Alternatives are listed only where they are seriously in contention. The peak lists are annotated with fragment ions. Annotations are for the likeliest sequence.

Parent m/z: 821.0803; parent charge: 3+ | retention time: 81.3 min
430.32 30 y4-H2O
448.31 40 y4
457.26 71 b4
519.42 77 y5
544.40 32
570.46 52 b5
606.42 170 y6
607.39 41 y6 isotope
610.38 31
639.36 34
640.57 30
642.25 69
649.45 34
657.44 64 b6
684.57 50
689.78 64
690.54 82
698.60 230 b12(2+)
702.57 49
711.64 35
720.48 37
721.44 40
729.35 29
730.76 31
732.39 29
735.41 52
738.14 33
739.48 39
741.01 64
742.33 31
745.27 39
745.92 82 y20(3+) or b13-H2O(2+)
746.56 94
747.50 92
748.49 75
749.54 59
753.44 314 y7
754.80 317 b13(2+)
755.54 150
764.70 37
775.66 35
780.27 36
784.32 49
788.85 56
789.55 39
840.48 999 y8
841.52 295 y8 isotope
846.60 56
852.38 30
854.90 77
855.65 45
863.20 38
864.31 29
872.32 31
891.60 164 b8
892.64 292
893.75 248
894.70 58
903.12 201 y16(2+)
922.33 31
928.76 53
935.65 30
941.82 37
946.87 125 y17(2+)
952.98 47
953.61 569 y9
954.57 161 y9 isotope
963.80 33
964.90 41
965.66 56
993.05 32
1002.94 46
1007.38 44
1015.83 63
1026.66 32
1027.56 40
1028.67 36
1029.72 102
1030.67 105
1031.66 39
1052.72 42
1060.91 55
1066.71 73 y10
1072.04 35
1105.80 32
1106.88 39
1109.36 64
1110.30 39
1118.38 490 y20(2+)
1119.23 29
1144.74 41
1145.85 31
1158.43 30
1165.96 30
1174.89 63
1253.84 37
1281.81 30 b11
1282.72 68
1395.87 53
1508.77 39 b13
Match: ILDDLSPHDQFNLISFSAEATK (near certain, 99%)
Mods: none | Molecular formula: C110H169N27O37 | Bonds covered: 13 of 21 | Precursor neutral mass: 2460.219 Da

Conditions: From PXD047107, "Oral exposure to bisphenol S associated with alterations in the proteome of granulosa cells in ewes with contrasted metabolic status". The sample was prepared from Ovis aries. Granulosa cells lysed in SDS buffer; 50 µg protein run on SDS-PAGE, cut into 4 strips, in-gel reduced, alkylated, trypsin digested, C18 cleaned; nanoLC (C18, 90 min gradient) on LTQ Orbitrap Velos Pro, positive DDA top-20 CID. Experimental condition: strain: Ile-de-France; material: granulosa cells from preovulatory follicles; fraction: gel band 1. The digesting enzyme was trypsin. Instrument of acquisition: LTQ Orbitrap Velos. Fragments were measured at unit resolution, so match them within 0.5 m/z.